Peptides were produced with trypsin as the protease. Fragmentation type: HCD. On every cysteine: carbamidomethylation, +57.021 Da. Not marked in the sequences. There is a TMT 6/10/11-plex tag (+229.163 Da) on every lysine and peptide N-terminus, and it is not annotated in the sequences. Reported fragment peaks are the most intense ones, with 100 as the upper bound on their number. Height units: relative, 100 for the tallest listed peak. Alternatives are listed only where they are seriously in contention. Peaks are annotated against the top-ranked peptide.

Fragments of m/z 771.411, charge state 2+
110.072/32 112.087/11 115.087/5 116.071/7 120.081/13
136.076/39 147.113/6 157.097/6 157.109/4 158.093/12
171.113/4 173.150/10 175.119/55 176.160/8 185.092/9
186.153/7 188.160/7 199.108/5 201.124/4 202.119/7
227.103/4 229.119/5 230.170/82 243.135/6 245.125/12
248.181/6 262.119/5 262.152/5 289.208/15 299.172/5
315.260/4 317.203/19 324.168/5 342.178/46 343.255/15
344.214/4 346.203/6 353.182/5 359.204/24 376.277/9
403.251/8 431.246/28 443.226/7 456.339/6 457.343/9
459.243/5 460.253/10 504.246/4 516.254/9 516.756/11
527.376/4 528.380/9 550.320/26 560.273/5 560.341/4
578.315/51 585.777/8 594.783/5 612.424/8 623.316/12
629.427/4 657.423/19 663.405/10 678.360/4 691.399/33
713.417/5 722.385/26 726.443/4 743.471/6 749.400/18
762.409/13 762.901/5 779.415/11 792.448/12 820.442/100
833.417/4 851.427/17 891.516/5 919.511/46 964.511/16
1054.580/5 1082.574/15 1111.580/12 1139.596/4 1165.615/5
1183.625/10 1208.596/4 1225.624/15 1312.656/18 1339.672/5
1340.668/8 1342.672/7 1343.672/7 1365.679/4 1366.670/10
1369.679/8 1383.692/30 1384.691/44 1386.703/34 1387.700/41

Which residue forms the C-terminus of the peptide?
R, that is, arginine.

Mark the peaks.
175.119 y1; 262.152 y2; 359.204 y3; 460.253 y4; 623.316 y5; 722.385 y6; 851.427 y7; 964.511 y8; 1111.580 y9; 1225.624 y10; 317.203 b1; 431.246 b2; 578.315 b3; 691.399 b4; 820.442 b5; 919.511 b6; 1082.574 b7; 1183.625 b8; 157.109 y1-H2O; 158.093 y1-NH3; 245.125 y2-NH3; 342.178 y3-NH3; 443.226 y4-NH3; 353.182 y6-NH3^2; 833.417 y7-H2O; 1208.596 y10-NH3; 1165.615 b8-H2O; 289.208 a1; 403.251 a2; 550.320 a3; 663.405 a4; 792.448 a5; 891.516 a6; 1054.580 a7; 762.409 precursor-H2O^2; 762.901 precursor-NH3^2; 157.097 internal PS-CO; 171.113 internal TP-CO; 185.092 internal PS; 199.108 internal TP; 201.124 internal EV-CO; 229.119 internal EV; 243.135 internal IE; 262.119 internal NF; 504.246 internal NFIE; 112.087 imm R-NH3; 120.081 imm F; 136.076 imm Y; 230.170 cleaved tag

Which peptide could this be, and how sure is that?
- SNFIEVYTPSR (prob. 99%)

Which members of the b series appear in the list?
b1, b2, b3, b4, b5, b6, b7 and b8.

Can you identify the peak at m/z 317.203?
That peak, m/z 317.203, is b1: the first residue (S), charge 1+.

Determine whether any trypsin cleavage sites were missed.
No missed cleavages.